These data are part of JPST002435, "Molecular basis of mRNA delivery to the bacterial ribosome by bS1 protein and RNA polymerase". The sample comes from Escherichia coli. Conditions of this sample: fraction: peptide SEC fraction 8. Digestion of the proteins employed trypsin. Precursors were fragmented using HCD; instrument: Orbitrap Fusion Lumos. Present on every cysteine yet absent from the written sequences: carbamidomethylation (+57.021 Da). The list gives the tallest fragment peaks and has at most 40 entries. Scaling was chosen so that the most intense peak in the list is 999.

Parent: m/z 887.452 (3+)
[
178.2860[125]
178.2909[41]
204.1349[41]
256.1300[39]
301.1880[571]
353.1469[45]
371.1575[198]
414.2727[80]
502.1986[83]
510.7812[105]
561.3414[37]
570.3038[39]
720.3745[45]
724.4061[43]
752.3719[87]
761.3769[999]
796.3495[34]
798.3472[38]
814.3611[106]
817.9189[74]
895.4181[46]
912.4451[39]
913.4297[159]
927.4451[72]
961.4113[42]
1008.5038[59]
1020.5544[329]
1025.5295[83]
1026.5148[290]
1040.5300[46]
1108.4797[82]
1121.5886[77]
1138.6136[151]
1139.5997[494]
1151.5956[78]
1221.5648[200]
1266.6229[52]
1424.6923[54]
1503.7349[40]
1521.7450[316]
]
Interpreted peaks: 204.13: y2 +GK, 301.19: y3 +P, 414.27: y4 +L, 561.34: y5 +F, 724.41: y6 +Y, 1020.55: y9 +PAQ, 510.78: y9++, 1151.60: y10 +M, 1266.62: y11 +D, 1424.69: y13 +GT, 1521.75: y14 +P, 761.38: y14++, 817.92: y15++ +I, 814.36: b8, 913.43: b9 +V, 1026.51: b10 +L, 1139.60: b11 +I, 1503.73: y14-H2O, 752.37: y14-H2O++, 796.35: b8-H2O, 895.42: b9-H2O, 1008.50: b10-H2O, 1121.59: b11-H2O, 256.13: internal PGT, 371.16: internal PGTD, 502.20: internal PGTDM, 720.37: internal PAQYFL
Rank 1: IVDAQGN[Deamidated]DVLIPGTDMPAQYFLPGK (medium); else IVDAQ[Deamidated]GNDVLIPGTDMPAQYFLPGK (very low)
These differ only in where the modification sits.
Protein: DNA-directed RNA polymerase subunit beta' (rpoC, P0A8T8)
Protein positions: 1080-1104
Observed mass: 2659.334 Da